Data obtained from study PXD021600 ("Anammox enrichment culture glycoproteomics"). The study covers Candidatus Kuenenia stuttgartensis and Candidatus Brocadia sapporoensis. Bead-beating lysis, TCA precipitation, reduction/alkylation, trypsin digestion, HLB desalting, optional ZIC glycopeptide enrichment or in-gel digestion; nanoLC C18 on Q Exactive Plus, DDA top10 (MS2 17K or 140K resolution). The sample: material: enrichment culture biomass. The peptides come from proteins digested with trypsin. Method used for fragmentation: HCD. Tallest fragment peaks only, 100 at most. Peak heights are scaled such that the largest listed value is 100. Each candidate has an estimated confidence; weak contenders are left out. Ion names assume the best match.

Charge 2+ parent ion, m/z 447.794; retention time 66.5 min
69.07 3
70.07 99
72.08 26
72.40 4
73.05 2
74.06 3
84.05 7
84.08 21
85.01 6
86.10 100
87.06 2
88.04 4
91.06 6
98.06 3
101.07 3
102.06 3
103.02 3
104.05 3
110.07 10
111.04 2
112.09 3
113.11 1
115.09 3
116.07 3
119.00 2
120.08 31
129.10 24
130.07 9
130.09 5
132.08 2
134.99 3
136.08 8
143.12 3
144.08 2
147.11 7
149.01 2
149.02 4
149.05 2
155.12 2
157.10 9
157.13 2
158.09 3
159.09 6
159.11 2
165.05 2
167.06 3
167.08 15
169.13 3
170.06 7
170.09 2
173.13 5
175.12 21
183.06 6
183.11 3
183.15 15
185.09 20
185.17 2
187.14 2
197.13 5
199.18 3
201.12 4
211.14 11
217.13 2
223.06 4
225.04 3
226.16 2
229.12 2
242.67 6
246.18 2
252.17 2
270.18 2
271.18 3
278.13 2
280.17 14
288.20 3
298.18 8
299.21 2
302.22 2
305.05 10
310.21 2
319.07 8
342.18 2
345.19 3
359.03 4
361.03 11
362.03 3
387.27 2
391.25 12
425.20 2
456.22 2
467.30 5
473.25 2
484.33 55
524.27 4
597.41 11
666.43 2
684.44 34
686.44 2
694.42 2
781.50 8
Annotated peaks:
* 175.12 = y1
* 288.20 = y2
* 387.27 = y3
* 484.33 = y4
* 242.67 = y4(2+)
* 597.41 = y5
* 299.21 = y5(2+)
* 684.44 = y6
* 781.50 = y7
* 391.25 = y7(2+)
* 211.14 = b2
* 298.18 = b3
* 158.09 = y1-17
* 271.18 = y2-17
* 467.30 = y4-17
* 666.43 = y6-18
* 280.17 = b3-18
* 183.15 = a2
* 270.18 = a3
* 157.10 = int PS-28
* 167.08 = int PS-18
* 169.13 = int PV-28
* 173.13 = int SL-28
* 183.11 = int SL-18
* 185.09 = int PS
* 197.13 = int PV
* 201.12 = int SL
* 310.21 = int LPV
* 70.07 = imm. P
* 72.08 = imm. V
* 86.10 = imm. L/I
* 112.09 = imm. R-17
Shortlist:
#1 LPSLPVLR [very strong, 99%]
Theoretical neutral mass: 893.5698 Da; Matched intensity: 62%; Backbone bonds with an ion: 7 of 7; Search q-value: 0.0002; Protein match: Large ribosomal subunit protein uL10 (rplJ, Q1Q130); Position in protein: 127-134; Protein's organism: Kuenenia stuttgartiensis; Observed mass: 893.573 Da